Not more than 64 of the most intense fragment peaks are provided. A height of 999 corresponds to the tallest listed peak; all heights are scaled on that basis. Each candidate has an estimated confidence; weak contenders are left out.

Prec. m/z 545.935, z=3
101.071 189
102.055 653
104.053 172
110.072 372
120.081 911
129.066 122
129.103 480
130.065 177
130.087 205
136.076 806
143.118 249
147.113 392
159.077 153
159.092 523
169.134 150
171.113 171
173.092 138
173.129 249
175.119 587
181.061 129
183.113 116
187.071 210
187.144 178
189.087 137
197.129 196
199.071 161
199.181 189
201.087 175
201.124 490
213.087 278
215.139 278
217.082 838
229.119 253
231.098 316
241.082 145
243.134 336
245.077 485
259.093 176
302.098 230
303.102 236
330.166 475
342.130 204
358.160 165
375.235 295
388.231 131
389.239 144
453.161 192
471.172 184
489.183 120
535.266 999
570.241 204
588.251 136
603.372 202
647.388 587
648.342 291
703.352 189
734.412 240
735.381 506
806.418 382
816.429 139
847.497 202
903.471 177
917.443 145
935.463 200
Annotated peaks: 102.055: a1+ | 175.119: y1+ | 231.098: a2+ | 241.082: b2-H2O+ | 259.093: b2+ | 330.166: internal-TEV | 342.130: b3-H2O+ | 375.235: y3+ | 471.172: b4-H2O+ | 489.183: b4+ | 535.266: y4+ | 570.241: b5-H2O+ | 588.251: b5+ | 735.381: y6+ | 806.418: y7+ | 917.443: y8-H2O+ | 935.463: y8+
Proposed sequence: EETEVLEASLC[Carbamidomethyl]SLR - very high, 99%
Modified residues: carbamidomethylation on C11
Calculated monoisotopic mass: 1634.7822 Da
Explained intensity: 31%
Bonds covered: 9 of 13
Source protein: Rab GTPase-binding effector protein 2 (RABEP2, Q9H5N1)
Position in protein: 472-485
Protein's organism: Homo sapiens
Residues the ladder does not order: T3-E4, S9-L10, S12-L13

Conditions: Taxonomy: Homo sapiens. Conditions of this sample: material: bladder tissue; method: LC-MS/MS, Q Exactive HF. Digestion of the proteins employed trypsin. Fragmentation mode: HCD.